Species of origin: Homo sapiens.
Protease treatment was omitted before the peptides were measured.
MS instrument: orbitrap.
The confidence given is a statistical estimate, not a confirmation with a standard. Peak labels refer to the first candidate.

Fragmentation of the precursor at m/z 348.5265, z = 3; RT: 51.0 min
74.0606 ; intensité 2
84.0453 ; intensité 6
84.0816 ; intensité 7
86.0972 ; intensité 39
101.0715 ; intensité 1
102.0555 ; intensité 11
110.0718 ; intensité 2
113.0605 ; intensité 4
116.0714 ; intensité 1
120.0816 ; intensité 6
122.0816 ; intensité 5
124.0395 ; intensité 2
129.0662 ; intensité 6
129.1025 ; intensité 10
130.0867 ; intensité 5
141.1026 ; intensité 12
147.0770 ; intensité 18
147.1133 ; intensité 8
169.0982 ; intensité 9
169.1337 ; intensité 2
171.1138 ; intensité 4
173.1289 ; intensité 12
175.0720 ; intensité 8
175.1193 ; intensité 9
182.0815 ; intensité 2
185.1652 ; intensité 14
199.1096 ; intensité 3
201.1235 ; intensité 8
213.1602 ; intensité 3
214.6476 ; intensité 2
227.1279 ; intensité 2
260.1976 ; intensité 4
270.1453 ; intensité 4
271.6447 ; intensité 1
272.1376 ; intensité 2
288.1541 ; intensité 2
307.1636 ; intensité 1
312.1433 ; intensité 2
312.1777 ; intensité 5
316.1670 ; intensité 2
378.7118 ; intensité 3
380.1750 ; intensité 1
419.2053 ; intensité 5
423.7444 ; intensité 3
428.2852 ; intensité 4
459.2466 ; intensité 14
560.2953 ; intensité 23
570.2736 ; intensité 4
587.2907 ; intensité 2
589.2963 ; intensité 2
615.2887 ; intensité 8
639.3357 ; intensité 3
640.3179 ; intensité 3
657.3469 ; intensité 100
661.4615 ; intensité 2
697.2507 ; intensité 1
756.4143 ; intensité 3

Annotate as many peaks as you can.
* 175.1193 = y(1) +R
* 312.1777 = y(2) +H
* 459.2466 = y(3) +F
* 560.2953 = y(4) +T
* 657.3469 = y(5) +P
* 756.4143 = y(6) +V
* 378.7118 = y(6)^2
* 175.0720 = b(2) +SS
* 288.1541 = b(3) +I
* 271.6447 = y(4)-H2O^2
* 272.1376 = y(4)-NH3^2
* 639.3357 = y(5)-H2O
* 640.3179 = y(5)-NH3
* 270.1453 = b(3)-H2O
* 147.0770 = a(2)
* 171.1138 = int(PT-CO)
* 173.1289 = int(SI-CO)
* 185.1652 = int(IV-CO)
* 199.1096 = int(PT)
* 201.1235 = int(SI)
* 213.1602 = int(IV)
* 74.0606 = imm(T)
* 86.0972 = imm(L/I)
* 110.0718 = imm(H)
* 120.0816 = imm(F)

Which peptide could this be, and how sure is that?
SSIVPTFHR - confident

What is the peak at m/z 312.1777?
m/z 312.1777 = y(2); the last 2 residues (HR), charge 1+.

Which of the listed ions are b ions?
b2 and b3.